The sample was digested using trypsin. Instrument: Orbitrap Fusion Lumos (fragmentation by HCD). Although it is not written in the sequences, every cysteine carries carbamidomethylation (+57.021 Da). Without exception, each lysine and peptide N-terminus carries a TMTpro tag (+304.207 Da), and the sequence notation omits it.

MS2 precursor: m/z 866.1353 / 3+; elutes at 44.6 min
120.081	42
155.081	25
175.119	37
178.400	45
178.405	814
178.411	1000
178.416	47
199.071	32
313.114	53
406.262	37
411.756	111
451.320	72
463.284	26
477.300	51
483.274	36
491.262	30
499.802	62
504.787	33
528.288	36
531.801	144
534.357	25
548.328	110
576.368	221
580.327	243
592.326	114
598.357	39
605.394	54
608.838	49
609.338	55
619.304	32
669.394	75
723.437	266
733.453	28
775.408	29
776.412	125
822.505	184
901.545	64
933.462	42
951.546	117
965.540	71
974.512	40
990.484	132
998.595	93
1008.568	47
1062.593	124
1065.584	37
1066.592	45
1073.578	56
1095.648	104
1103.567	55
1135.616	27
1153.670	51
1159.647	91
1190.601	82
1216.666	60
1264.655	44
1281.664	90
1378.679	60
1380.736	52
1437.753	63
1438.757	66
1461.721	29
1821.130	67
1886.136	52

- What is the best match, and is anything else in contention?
  TAVFVEGGSEVGPPPAQAM(ox)K - 99%

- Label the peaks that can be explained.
  y1+: 451.320
y2+: 598.357
y3+: 669.394
y6+: 965.540
y6++: 483.274
y7+: 1062.593
y7++: 531.801
y8+: 1159.647
y8++: 580.327
y9+: 1216.666
y9++: 608.838
b1+: 406.262
b2+: 477.300
b3+: 576.368
b4+: 723.437
b5+: 822.505
b6+: 951.546
b7+: 1008.568
b8+: 1065.584
b10+: 1281.664
b11+: 1380.736
b12+: 1437.753
y2-CH4SO+: 534.357
y3-CH4SO+: 605.394
y4-CH4SO+: 733.453
y6-CH4SO+: 901.545
y7-CH4SO+: 998.595
y7-CH4SO++: 499.802
y8-CH4SO+: 1095.648
y8-CH4SO++: 548.328
int. PPPAQ: 491.262
imm F: 120.081
y9++ 13C: 609.338
b8+ 13C: 1066.592
b12+ 13C: 1438.757

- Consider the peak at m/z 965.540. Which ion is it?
  That peak, m/z 965.540, is y6+: the last 6 residues (PAQAMK), charge 1+.

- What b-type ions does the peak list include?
  b1, b2, b3, b4, b5, b6, b7, b8, b10, b11 and b12.

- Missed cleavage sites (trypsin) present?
  Missed cleavages: none.